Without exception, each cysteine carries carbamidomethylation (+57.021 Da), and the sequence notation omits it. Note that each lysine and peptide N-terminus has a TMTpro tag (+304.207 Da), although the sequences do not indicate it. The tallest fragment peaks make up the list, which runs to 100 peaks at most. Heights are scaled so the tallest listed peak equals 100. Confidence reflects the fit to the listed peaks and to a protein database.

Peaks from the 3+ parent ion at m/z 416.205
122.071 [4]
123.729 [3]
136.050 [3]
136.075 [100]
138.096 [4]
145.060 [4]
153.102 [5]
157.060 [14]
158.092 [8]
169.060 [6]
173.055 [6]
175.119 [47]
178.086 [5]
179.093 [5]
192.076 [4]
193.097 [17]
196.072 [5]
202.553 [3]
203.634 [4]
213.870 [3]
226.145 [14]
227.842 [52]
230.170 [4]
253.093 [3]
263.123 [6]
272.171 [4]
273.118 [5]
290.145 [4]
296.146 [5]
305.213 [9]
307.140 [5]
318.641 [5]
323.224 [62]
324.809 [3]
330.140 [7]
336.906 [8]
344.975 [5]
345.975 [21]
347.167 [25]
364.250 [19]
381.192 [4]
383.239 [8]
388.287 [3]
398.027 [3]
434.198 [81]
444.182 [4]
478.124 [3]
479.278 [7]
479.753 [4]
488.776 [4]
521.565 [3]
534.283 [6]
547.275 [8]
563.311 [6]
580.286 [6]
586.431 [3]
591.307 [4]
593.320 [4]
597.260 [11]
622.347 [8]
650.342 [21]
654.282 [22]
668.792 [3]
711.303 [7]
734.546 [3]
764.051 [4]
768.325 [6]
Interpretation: SSGGGYSGDR (confidence 99%)
Formula: C44[13C]7H80N14[15N]2O20
Calculated mass: 1245.5910 Da
Intensity explained: 53%
From protein: TATA-binding protein-associated factor 2N (TAF15, Q92804)
Species: Homo sapiens
Measured neutral mass: 1245.593 Da
Fragment annotation: 136.075 (imm Y); 145.060 (internal SG); 158.092 (y1-NH3); 173.055 (internal GD); 175.119 (y1); 273.118 (y2-NH3); 290.145 (y2); 305.213 (intact tag); 318.641 (y6-H2O++); 330.140 (y3-NH3); 347.167 (y3); 364.250 (a1); 434.198 (y4); 479.278 (b2); 593.320 (b4); 597.260 (y5); 622.347 (a5); 650.342 (b5); 654.282 (y6); 711.303 (y7); 768.325 (y8)

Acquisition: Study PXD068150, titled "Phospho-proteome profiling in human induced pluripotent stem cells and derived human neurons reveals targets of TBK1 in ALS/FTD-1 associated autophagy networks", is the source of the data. The material is from Homo sapiens. Sample details: method: TMTpro 18-plex, Orbitrap HCD MS2. The protease used was trypsin. The technique used to fragment the peptides was HCD.